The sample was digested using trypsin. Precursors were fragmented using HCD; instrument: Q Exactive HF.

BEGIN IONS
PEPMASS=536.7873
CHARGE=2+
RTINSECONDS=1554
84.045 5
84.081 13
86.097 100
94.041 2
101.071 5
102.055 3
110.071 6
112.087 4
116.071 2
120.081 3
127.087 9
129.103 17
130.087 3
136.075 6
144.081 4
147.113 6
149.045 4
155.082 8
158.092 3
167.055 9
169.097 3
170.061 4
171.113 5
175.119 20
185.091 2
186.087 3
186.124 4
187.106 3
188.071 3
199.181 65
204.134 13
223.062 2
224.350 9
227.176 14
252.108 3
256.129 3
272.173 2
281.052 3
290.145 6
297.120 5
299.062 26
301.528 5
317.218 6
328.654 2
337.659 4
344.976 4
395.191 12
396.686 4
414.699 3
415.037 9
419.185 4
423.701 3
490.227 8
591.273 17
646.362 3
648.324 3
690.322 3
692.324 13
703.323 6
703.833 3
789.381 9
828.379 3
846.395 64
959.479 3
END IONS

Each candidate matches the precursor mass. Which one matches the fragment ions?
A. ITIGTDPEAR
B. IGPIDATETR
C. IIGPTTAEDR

C fits best. Tally of matched b and y ions: 2 for A, 4 for B and 12 for C.

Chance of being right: 0.99
Identified fragments:
| m/z | ion |
|---|---|
| 175.119 | y1 |
| 290.145 | y2 |
| 419.185 | y3 |
| 490.227 | y4 |
| 591.273 | y5 |
| 692.324 | y6 |
| 789.381 | y7 |
| 395.191 | y7^2 |
| 846.395 | y8 |
| 423.701 | y8^2 |
| 959.479 | y9 |
| 227.176 | b2 |
| 158.092 | y1-NH3 |
| 337.659 | y6-H2O^2 |
| 828.379 | y8-H2O |
| 414.699 | y8-H2O^2 |
| 199.181 | a2 |
| 127.087 | internal GP-CO |
| 155.082 | internal GP |
| 171.113 | internal IG |
| 256.129 | internal GPT |
| 84.045 | imm(E-H2O) |
| 86.097 | imm(L/I) |
| 102.055 | imm(E) |
| 112.087 | imm(R-NH3) |